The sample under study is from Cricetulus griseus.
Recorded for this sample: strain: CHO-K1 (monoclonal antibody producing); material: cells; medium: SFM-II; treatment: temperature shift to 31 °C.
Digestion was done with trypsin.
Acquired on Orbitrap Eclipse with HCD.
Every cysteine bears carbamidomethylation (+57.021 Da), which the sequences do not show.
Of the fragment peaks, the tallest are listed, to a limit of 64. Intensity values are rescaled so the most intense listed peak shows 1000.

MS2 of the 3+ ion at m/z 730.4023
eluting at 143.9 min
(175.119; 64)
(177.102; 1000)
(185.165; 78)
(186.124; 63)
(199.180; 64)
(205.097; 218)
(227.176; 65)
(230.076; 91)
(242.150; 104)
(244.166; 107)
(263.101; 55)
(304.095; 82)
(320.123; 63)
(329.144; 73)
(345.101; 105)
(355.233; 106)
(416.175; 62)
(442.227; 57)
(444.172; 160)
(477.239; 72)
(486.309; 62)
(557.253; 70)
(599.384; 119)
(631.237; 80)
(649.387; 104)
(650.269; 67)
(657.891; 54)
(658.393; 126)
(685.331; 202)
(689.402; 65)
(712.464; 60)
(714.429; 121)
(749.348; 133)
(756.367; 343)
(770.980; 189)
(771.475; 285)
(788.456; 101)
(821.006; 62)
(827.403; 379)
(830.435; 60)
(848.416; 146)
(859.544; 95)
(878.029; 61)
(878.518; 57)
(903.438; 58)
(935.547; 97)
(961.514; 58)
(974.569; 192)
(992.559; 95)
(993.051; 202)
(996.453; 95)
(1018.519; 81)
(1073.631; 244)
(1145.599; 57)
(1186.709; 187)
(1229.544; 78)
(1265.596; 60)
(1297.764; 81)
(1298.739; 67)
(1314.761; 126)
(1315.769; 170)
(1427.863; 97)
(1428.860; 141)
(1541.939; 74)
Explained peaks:
m/z 244.166: y2
m/z 486.309: y4
m/z 599.384: y5
m/z 712.464: y6
m/z 859.544: y7
m/z 974.569: y8
m/z 1073.631: y9
m/z 1186.709: y10
m/z 1315.769: y11
m/z 658.393: y11^2
m/z 1428.860: y12
m/z 1541.939: y13
m/z 771.475: y13^2
m/z 821.006: y14^2
m/z 878.029: y15^2
m/z 935.547: y16^2
m/z 993.051: y17^2
m/z 205.097: b2
m/z 320.123: b3
m/z 355.233: y3-17
m/z 1297.764: y11-18
m/z 1298.739: y11-17
m/z 649.387: y11-18^2
m/z 631.237: b6-17
m/z 177.102: a2
m/z 199.180: int(LL-28)
m/z 227.176: int(LL)
m/z 230.076: int(DN)
m/z 263.101: int(FD)
m/z 444.172: int(DDNV)
Matches: {"GFDDNVLLQ(deam)IVDFLLNKPK": 0.75, "GFDDN(deam)VLLQIVDFLLNKPK": 0.05, "GFDDNVLLQIVDFLLNKPK at M+1": 0.05}
Observed mass: 2188.185 Da